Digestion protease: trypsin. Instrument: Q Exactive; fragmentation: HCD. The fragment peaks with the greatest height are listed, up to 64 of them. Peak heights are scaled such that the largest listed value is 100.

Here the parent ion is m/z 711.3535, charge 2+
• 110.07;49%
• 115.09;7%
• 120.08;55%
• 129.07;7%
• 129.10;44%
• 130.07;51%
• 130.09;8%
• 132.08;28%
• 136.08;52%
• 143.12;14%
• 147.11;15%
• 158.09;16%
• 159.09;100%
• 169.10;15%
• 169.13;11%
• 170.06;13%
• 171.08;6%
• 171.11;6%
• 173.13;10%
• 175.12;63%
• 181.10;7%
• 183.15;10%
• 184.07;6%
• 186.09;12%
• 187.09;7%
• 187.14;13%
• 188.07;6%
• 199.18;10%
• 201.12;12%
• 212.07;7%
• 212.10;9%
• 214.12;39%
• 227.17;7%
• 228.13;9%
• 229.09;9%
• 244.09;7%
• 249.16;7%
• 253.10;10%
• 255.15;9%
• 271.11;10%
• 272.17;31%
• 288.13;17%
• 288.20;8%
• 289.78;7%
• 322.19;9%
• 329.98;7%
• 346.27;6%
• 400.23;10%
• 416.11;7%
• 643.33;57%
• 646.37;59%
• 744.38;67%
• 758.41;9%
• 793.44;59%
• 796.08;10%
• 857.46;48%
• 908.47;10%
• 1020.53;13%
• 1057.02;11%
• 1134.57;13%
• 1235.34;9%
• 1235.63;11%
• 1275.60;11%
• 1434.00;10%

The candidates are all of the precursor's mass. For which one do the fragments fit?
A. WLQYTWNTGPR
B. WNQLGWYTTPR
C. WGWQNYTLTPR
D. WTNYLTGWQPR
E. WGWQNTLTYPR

Select D (WTNYLTGWQPR).

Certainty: 99%
Assigned peaks: imm(Y) (136.08); y1-NH3 (158.09); imm(W) (159.09); y1 (175.12); y2-NH3 (255.15); y2 (272.17); b2 (288.13); y3 (400.23); y5 (643.33); y6 (744.38); y7 (857.46); y8 (1020.53); y9 (1134.57); y10 (1235.63)